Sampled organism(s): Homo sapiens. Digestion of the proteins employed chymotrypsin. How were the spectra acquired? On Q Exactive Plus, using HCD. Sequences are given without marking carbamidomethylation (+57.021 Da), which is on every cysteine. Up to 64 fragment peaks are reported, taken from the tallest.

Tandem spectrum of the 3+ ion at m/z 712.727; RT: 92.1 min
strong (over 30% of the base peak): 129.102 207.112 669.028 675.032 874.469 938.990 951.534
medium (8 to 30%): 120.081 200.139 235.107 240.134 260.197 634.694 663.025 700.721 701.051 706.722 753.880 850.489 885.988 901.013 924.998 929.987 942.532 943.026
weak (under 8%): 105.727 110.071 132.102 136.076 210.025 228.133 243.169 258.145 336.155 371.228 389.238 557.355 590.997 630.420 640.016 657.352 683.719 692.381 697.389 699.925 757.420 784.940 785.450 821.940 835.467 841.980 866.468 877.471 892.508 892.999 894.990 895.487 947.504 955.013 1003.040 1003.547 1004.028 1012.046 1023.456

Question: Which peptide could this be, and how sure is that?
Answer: SFTTTAEREIVRDIKEKL [firm]

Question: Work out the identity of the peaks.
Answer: 120.08: immonium F; 132.10: y1; 207.11: a2; 235.11: b2; 240.13: internal KE-H2O; 243.17: y2-NH3; 258.15: internal KE; 260.20: y2; 336.16: b3; 371.23: y3-H2O; 389.24: y3; 557.36: y9²⁺; 630.42: y5; 634.69: y16³⁺; 683.72: y17³⁺; 699.93: y11²⁺; 706.72: precursor-H2O³⁺; 753.88: b13²⁺; 841.98: y14-NH3²⁺; 850.49: y14²⁺; 874.47: b15²⁺; 901.01: y15²⁺; 929.99: b16-H2O²⁺; 938.99: b16²⁺; 942.53: y16-H2O²⁺; 943.03: y16-NH3²⁺; 951.53: y16²⁺; 1003.04: b17²⁺; 1003.55: b17²⁺ iso1